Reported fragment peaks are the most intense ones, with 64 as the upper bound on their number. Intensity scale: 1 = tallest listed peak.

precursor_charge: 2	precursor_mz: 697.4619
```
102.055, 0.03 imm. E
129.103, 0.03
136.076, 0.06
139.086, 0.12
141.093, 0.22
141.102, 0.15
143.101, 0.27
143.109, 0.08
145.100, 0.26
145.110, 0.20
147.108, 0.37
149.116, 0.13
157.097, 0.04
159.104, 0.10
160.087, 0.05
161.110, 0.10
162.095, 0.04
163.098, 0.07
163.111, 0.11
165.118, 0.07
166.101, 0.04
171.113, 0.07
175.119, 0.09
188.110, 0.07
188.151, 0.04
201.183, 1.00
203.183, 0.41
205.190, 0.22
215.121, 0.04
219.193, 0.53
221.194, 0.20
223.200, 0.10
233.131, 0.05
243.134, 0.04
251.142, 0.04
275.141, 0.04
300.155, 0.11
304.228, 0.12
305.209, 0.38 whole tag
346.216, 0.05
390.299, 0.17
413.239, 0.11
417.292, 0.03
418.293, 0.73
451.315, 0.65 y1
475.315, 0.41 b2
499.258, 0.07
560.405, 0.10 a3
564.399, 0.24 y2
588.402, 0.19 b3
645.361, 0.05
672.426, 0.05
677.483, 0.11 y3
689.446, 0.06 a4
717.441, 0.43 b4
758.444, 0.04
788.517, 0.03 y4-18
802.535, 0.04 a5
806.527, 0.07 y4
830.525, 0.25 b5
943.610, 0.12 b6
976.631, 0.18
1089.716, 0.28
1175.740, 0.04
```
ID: (+304.21)-AVIEILK(+304.21), high, 95%
Chemical formula: C51[13C]14H116N14[15N]2O16
Matched intensity: 29%
Neutral mass: 1392.909 Da

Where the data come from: Sample organism: Microcystis aeruginosa. The sample: strain: FACHB-905; material: cells; medium: BG-11 with varied phosphorus; time: 7 days; mixed conditions: phosphorus 5.4 mg/L (2 replicates), 0.054 mg/L (3 replicates), 0 mg/L (3 replicates); fraction: SCX fraction 6. Proteolysis was carried out with trypsin. The peptide ions were fragmented by HCD; the mass spectrometer was Q Exactive HF.